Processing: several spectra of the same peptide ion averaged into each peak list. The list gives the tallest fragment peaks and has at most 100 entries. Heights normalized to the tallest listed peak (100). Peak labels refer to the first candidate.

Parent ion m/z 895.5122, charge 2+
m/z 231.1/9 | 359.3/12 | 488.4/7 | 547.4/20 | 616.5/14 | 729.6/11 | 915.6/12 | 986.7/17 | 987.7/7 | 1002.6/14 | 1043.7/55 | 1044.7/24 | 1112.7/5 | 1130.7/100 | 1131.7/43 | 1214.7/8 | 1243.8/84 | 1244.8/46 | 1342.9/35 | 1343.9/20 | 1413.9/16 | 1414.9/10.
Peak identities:
* 616.5 = y5
* 729.6 = y6
* 986.7 = y9
* 1043.7 = y10
* 1130.7 = y11
* 1243.8 = y12
* 1342.9 = y13
* 1413.9 = y14
* 547.4 = b6
* 1112.7 = y11-H2O
* 359.3 = b4-H2O
* 987.7 = y9 isotope
* 1044.7 = y10 isotope
* 1131.7 = y11 isotope
* 1244.8 = y12 isotope
* 1343.9 = y13 isotope
* 1414.9 = y14 isotope
Candidate: GAFTAVLSGGSLIEALRK (90%)
Mods: none
Monoisotopic mass: 1789.0098 Da
Backbone bonds with an ion: 8 of 17
Order taken from the database: G1-T4, G10-L12, E14-K18

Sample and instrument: Species of origin: Zea mays. MS2 fragmentation method: HCD. Low-resolution MS/MS; allow 0.5 m/z on fragment masses.